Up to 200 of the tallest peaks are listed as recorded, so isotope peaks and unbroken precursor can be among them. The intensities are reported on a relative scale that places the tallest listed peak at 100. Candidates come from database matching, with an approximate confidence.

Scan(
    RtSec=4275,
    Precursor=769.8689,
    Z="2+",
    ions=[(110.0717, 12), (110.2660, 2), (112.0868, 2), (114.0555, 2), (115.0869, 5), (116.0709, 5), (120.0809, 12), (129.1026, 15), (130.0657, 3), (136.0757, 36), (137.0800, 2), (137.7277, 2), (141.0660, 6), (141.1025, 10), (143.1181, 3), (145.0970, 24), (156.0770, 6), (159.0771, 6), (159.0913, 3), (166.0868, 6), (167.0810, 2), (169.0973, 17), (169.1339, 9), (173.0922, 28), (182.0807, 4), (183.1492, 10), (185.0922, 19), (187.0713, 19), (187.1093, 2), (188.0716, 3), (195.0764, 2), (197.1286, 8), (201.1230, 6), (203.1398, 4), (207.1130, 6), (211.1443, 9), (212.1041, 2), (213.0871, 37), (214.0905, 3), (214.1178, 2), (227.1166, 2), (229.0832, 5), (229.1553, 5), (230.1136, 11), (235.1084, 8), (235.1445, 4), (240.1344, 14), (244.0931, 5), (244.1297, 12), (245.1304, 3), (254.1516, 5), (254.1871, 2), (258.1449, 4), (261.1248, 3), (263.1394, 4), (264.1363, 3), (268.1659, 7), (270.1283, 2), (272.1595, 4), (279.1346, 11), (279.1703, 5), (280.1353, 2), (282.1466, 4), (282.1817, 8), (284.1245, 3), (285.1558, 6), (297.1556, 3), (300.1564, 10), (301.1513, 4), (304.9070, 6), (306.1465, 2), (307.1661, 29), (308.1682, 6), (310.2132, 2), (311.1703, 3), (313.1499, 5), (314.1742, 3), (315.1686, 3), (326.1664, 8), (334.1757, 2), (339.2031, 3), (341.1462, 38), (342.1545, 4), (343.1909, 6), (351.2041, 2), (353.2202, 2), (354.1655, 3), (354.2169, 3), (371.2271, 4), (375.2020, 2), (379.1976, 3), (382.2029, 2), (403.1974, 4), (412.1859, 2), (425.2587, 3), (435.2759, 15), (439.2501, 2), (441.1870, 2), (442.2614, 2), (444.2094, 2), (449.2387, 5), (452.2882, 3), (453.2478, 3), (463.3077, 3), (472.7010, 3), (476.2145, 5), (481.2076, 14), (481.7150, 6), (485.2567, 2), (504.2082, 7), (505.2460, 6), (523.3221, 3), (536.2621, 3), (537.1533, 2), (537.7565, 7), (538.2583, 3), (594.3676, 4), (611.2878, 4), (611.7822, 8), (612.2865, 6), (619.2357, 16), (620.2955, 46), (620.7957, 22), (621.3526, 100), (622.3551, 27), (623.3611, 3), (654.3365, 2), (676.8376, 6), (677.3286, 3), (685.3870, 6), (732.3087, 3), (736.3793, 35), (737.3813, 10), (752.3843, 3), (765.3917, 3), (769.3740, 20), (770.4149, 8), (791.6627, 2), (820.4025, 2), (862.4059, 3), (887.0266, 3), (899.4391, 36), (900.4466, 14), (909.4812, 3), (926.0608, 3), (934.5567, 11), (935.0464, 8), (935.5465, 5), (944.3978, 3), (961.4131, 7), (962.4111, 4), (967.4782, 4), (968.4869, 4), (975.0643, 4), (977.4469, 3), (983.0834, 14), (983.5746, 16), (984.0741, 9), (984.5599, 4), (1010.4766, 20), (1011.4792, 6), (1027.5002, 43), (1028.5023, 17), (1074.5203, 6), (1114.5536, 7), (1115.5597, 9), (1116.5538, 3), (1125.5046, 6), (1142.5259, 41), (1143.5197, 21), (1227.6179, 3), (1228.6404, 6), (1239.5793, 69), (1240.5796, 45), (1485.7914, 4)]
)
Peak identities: y1 at 166.0868, y2 at 279.1703, y3 at 435.2759, y4 at 621.3526, y5 at 736.3793, y6 at 899.4391, y7 at 1027.5002, y8 at 1142.5259, y9 at 1239.5793, y9(2+) at 620.2955, y10(2+) at 676.8376, b2 at 187.0713, b3 at 300.1564, y7-NH3 at 1010.4766, y7-H2O(2+) at 505.2460, y8-NH3 at 1125.5046, y9-H2O(2+) at 611.2878, y9-NH3(2+) at 611.7822, b3-H2O at 282.1466, b4-H2O at 379.1976, a2 at 159.0771, a3 at 272.1595, int(LP-CO) at 183.1492, int(PD-CO) at 185.0922, int(LP) at 211.1443, int(PD) at 213.0871, int(DQ) at 244.0931, int(PDQ) at 341.1462, int(WR) at 343.1909, int(PDQY) at 504.2082, int(PDQYD) at 619.2357, Imm-R-NH3 at 112.0868, Imm-F at 120.0809, Imm-Y at 136.0757, Imm-W at 159.0913, Imm-Y iso1 at 137.0800, int(PD) iso1 at 214.0905, y9-NH3(2+) iso1 at 612.2865, y9(2+) iso1 at 620.7957, y4 iso1 at 622.3551, y4 iso2 at 623.3611, y5 iso1 at 737.3813, y6 iso1 at 900.4466, y7-NH3 iso1 at 1011.4792, y7 iso1 at 1028.5023, y8 iso1 at 1143.5197, y9 iso1 at 1240.5796
Best candidate: ADLPDQYDWRLF
Match confidence: high
Modified residues: none; Chemical formula: C72H99N17O21; Theoretical neutral mass: 1537.7201 Da; Precursor error: +2.0 ppm; Share of listed intensity explained: 55%; Cleavages seen: 10 of 11; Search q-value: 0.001; Organism: Hermetia illucens; Stretches of unproven order: A1-D2

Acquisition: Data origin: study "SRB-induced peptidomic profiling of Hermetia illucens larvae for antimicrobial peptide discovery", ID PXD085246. Origin (species): Hermetia illucens. There was no protease digestion in this experiment. The peptide ions were fragmented by HCD; the mass spectrometer was Q Exactive HF-X.